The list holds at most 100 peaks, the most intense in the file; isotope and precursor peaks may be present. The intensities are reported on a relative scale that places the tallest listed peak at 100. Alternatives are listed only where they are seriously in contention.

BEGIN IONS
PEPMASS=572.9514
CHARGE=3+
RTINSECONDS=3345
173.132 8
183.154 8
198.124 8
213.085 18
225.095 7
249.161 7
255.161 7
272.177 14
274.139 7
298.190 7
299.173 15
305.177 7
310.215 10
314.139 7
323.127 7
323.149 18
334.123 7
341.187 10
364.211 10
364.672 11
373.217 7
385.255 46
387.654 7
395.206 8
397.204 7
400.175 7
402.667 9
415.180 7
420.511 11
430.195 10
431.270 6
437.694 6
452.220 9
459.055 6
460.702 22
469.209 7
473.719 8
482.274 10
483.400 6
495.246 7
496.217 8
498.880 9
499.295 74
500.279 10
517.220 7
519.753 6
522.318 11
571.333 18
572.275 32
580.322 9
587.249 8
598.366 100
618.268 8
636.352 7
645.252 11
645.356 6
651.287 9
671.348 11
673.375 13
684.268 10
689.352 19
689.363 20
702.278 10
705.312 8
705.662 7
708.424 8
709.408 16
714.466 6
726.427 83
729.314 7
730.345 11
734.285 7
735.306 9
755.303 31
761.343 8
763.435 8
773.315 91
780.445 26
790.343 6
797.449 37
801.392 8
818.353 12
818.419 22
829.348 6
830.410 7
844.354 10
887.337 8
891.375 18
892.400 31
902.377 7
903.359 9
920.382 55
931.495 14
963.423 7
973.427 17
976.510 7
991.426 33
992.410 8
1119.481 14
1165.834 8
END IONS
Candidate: GQHYTDAFAQVNPLR
Reliability: confident
Could also be: none close
Modifications: none
Molecular formula: C76H113N23O23
Precursor mass error: -3.3 ppm
Share of listed intensity explained: 52%
Bond coverage: 10 of 14
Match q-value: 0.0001
Measured neutral mass: 1715.832 Da
Stretches of unproven order: Q2-H3, Y4-T5, P13-R15
Interpreted peaks: 385.255 -> y3, 499.295 -> y4, 598.366 -> y5, 726.427 -> y6, 797.449 -> y7, 830.410 -> y14^2, 323.149 -> b3, 587.249 -> b5, 702.278 -> b6, 773.315 -> b7, 920.382 -> b8, 460.702 -> b8^2, 991.426 -> b9, 496.217 -> b9^2, 1119.481 -> b10, 482.274 -> y4-17, 709.408 -> y6-17, 780.445 -> y7-17, 689.352 -> y12-17^2, 684.268 -> b6-18, 755.303 -> b7-18, 902.377 -> b8-18, 903.359 -> b8-17, 973.427 -> b9-18, 963.423 -> a9, 299.173 -> int(AQV)

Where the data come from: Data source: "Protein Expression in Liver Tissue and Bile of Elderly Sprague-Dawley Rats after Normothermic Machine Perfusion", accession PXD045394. Organism of origin: Rattus norvegicus. Protein digestion was performed with trypsin. Note that the instrument was impact II.